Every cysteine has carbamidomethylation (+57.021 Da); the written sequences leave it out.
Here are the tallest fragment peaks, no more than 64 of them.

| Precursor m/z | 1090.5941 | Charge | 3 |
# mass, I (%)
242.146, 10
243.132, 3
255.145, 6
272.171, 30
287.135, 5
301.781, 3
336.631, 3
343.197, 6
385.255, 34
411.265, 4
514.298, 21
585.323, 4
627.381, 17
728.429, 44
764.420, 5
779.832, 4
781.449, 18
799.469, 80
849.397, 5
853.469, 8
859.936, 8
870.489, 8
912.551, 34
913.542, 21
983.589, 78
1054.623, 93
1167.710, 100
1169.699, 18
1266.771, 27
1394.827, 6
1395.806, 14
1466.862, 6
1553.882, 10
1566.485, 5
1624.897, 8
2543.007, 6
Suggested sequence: QLTLETLASSSTQASQASAQVIAAIATIELPR
Estimated confidence: very high, 99%
Close rivals: none close
PTMs: none | Error: +2.8 ppm | Bond coverage: 15 of 31 | From protein: Importin-95 (SMACR_05454, A0A8S8ZI08) | Location: 98-129 | Protein's organism: Sordaria macrospora | Measured neutral mass: 3268.760 Da | Residues whose order the peaks leave open: Q1-L2, L4-E5, T6-A8, S9-A19, I25-A26, P31-R32
Peak labels: [(272.171, "y2"), (385.255, "y3"), (514.298, "y4"), (627.381, "y5"), (728.429, "y6"), (912.551, "y8"), (983.589, "y9"), (1054.623, "y10"), (1167.710, "y11"), (1266.771, "y12"), (1394.827, "y13"), (242.146, "b2"), (343.197, "b3"), (585.323, "b5"), (870.489, "b8"), (255.145, "y2-17"), (781.449, "b7-18"), (853.469, "b8-17"), (243.132, "internal LE"), (287.135, "internal QAS")]

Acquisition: The sample was taken from Sordaria macrospora. Conditions of this sample: strain: R19027 (wild type); genotype: wild type; genome: PRJNA391581; material: mycelium; time: 7 days; medium: BMM liquid medium; method: trypsin digestion, pH 8. Proteins were digested with trypsin.